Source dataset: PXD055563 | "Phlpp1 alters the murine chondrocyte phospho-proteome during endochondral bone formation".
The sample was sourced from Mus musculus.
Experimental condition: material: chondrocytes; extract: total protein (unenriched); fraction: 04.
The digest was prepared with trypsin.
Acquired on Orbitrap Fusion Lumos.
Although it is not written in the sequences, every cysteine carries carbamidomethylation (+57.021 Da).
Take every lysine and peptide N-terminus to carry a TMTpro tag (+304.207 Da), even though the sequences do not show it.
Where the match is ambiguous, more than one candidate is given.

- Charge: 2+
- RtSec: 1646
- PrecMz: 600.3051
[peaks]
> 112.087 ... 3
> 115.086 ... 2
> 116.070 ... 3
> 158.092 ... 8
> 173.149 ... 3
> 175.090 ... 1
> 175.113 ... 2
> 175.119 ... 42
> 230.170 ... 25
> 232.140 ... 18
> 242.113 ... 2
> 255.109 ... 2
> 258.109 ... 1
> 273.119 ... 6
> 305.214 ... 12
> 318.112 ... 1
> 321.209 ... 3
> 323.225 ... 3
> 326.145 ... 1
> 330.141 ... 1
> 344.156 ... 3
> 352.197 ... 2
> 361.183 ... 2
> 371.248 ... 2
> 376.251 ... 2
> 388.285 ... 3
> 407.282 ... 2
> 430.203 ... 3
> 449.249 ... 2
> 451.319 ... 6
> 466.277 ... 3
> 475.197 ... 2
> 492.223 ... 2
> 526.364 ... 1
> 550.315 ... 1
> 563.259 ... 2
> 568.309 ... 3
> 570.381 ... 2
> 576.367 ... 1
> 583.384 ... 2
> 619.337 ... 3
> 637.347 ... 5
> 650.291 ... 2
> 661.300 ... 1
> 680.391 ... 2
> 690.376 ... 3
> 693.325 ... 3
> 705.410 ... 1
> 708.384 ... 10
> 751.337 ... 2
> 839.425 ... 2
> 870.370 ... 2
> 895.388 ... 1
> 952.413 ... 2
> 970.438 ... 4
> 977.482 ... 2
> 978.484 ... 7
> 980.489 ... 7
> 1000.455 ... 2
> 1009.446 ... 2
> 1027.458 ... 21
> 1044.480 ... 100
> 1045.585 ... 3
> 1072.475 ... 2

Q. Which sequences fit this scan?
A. GSTSAMADR
Probability: 99%

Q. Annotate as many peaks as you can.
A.
175.119 y(1) +R
361.183 y(3) +AD
492.223 y(4) +M
563.259 y(5) +A
650.291 y(6) +S
751.337 y(7) +T
550.315 b(3) +GST
637.347 b(4) +S
708.384 b(5) +A
839.425 b(6) +M
158.092 y(1)-NH3
273.119 y(2)-NH3
344.156 y(3)-NH3
475.197 y(4)-NH3
619.337 b(4)-H2O
690.376 b(5)-H2O
680.391 a(5)
318.112 int. MAD
112.087 imm R-NH3
305.214 whole tag